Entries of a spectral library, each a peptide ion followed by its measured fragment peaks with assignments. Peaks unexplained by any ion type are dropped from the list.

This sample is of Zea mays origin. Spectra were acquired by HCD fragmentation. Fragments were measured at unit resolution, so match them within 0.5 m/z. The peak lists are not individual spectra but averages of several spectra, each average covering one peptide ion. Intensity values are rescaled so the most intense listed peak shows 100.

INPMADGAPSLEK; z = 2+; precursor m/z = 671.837
147.1 8 y1
200.2 6 a2
211.2 12 b2-NH3
228.2 27 b2
258.2 7 y2-H2O
276.2 7 y2
325.2 5 b3
555.5 8 y5-H2O
558.5 75 y11++
573.4 66 y5
574.4 11 y5 M+1
644.5 20 y6
701.5 42 y7
702.5 9 y7 M+1
816.5 47 y8
817.5 11 y8 M+1
869.6 6 y9-H2O
887.6 100 y9
888.5 29 y9 M+1
1018.6 35 y10
1019.6 12 y10 M+1
1115.6 53 y11
1116.6 19 y11 M+1
Match confidence: firm, 99%

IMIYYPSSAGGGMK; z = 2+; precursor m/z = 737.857
129.2 13 y1-H2O
136.0 17 imm Y
147.1 9 y1
217.2 47 a2
245.1 58 b2
358.3 13 b3
396.2 9 y9++
449.2 12 y5
520.4 8 y6
607.5 13 y7
791.4 100 y9
792.5 42 y9 M+1
954.5 37 y10
955.5 21 b8
1117.6 25 y11
1118.6 22 y11 M+1
1230.6 11 y12
1231.6 7 y12 M+1
Match confidence: firm, 99%